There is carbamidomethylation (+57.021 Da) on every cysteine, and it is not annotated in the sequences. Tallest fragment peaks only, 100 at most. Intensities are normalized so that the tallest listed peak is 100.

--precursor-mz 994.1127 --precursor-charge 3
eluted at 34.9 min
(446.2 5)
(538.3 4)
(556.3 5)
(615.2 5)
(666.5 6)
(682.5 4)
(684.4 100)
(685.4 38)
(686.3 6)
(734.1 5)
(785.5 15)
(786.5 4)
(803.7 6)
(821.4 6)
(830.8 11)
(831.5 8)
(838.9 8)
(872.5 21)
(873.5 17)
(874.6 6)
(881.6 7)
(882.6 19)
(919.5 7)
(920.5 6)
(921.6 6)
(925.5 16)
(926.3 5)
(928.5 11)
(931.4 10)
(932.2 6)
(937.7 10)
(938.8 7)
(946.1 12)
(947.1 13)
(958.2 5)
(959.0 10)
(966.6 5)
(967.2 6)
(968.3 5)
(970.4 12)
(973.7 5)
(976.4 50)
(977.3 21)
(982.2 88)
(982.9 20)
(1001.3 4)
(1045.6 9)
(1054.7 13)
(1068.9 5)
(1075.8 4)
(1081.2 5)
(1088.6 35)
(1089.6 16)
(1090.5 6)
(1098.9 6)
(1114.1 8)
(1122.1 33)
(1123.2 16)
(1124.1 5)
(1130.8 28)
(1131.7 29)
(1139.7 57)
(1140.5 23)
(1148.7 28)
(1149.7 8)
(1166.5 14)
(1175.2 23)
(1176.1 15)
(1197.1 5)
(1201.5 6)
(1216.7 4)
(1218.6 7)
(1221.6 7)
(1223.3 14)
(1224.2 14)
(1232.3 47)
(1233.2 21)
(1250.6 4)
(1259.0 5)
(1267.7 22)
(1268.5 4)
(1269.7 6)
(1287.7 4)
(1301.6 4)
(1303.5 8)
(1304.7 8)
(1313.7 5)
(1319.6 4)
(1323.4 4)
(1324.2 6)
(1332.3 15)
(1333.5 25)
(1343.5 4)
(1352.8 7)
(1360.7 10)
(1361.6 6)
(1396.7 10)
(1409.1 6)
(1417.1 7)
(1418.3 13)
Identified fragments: y6 684.4, b21-H2O(2+) 1139.7, y22(2+) 1232.3, y6+i 685.4, y10 1088.6, y20(2+) 1131.7, b21(2+) 1148.7, y21(2+) 1175.2, y23(2+) 1267.7, y8 872.5, b16(2+) 882.6, y24(2+) 1332.3, y7 785.5, y22-H2O(2+) 1223.3, b19(2+) 1054.7, y9-NH3 970.4, y17(2+) 946.1, b25(2+) 1360.7, y25(3+) 931.4, b19-H2O(2+) 1045.6, b15(2+) 838.9, b11 1218.6, y16(2+) 881.6, y6-H2O 666.5, b11-NH3 1201.5, b4 446.2, b22(2+) 1197.1, b12-H2O 1301.6, y7+i 786.5, b12 1319.6, y11 1216.7
Sequence: STQEANSQENETKDNSQTDSTPPTEIK at M+1
Posterior probability: 85%
Lower-ranked matches: n/a
Modifications: none; Elemental formula: C118H191N35O55; Calculated mass: 2978.3225 Da; Intensity explained: 44%; From protein: Mitochondria-eating protein C-terminal domain-containing protein (CGI_10002917, K1QK25); Protein positions: 269-295; Precursor neutral mass: 2979.316 Da (M+1 peak); Residues whose order the peaks leave open: S1-T2, Q8-N10, K13-N15, T18-D19, P23-E25, I26-K27

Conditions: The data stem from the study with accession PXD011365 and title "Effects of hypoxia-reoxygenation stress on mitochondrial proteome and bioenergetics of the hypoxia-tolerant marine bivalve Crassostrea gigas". Derived from Magallana gigas. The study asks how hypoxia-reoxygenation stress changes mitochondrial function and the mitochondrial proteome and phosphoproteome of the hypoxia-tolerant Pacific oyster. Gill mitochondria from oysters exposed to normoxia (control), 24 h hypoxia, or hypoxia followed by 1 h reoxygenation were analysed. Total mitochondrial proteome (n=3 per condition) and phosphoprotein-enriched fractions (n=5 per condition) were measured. Conditions of this sample: material: gill mitochondria; extract: phosphoprotein-enriched mitochondrial proteins. The protein sample was treated with trypsin for digestion. Fragmentation | CID. Expect fragment mass errors of up to 0.5 m/z.